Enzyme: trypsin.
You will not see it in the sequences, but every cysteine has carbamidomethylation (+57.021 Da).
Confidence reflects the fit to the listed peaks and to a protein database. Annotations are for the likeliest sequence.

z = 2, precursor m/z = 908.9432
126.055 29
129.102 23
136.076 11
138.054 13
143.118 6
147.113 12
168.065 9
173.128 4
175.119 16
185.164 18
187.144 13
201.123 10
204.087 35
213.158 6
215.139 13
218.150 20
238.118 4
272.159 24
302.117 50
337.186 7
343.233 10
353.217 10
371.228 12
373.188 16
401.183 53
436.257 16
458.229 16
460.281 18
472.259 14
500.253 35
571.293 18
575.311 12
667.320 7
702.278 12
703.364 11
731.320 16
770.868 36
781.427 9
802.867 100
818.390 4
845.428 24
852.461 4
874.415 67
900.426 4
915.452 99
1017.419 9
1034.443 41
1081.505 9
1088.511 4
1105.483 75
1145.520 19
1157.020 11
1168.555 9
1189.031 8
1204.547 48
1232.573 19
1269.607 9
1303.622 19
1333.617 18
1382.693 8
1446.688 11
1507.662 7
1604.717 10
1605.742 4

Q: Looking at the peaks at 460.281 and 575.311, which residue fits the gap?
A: Observed difference: 115.030. Matching residue: aspartate (D). Residue mass: 115.027.

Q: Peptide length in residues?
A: The peptide has 17 residues.

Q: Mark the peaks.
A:
147.113 → y1+
218.150 → y2+
460.281 → y4+
575.311 → y5+
874.415 → y8+
1034.443 → y9+
1105.483 → y10+
1204.547 → y11+
1303.622 → y12+
1507.662 → y14+
1604.717 → y15+
802.867 → y15++
213.158 → b2+
129.102 → y1-H2O+
201.123 → y2-NH3+
1017.419 → y9-NH3+
770.868 → y15-CH4SO++
185.164 → a2+
900.426 → precursor-NH3++
302.117 → int. PGM[Oxidation]
401.183 → int. PGM[Oxidation]V
500.253 → int. PGM[Oxidation]VV
571.293 → int. PGM[Oxidation]VVA

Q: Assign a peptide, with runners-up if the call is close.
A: VIPGM[Oxidation]VVACPSDDIEAK - 99%
Probably mixed in: TIGVLTSGGDAPGM[Oxidation]NAAIR (2+), giving y1+ 175.119, b2+ 215.139, b3+ 272.159, b4+ 371.228, y8+ 845.428, y11+ 1088.511, y13+ 1232.573, y14+ 1333.617